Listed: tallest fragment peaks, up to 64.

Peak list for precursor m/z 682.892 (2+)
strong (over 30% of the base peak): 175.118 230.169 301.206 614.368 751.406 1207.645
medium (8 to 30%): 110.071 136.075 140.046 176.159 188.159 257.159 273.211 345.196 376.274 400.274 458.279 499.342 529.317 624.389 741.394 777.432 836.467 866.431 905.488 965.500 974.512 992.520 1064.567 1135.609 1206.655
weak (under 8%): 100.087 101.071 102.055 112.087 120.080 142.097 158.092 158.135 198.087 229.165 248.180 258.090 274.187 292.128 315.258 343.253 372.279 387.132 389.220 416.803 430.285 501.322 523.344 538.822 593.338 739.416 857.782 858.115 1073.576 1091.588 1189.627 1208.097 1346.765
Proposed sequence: (+229.16)-AVVDYQSVVR 99%
Molecular formula: C58[13C]4H102N15[15N]O18 | Calculated monoisotopic mass: 1363.7663 Da | Explained intensity: 54% | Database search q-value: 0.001 | From protein: S-adenosylmethionine synthase (NEMVEDRAFT_v1g237177, A7SEP5) | Protein positions: 88-97 | Taxon: Nematostella vectensis | Observed mass: 1363.769 Da | Specificity: one end was not made by the enzyme | Order taken from the database: none
Assignments:
101.071 imm Q
112.087 imm R-NH3
136.075 imm Y
158.092 y1-NH3
175.118 y1
230.169 intact tag
257.159 y2-NH3
273.211 a1
274.187 y2
292.128 internal YQ
301.206 b1
372.279 a2
400.274 b2
499.342 b3
614.368 b4
751.406 y6
777.432 b5
866.431 y7
905.488 b6
965.500 y8
974.512 b7-H2O
992.520 b7
1064.567 y9
1073.576 b8-H2O
1091.588 b8

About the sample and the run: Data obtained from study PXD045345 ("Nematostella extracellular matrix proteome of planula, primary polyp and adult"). The analysed material came from Nematostella vectensis. Recorded for this sample: material: decellularized mesoglea (extracellular matrix). Digestion protease: trypsin. Tandem mass spectra were obtained on Q Exactive.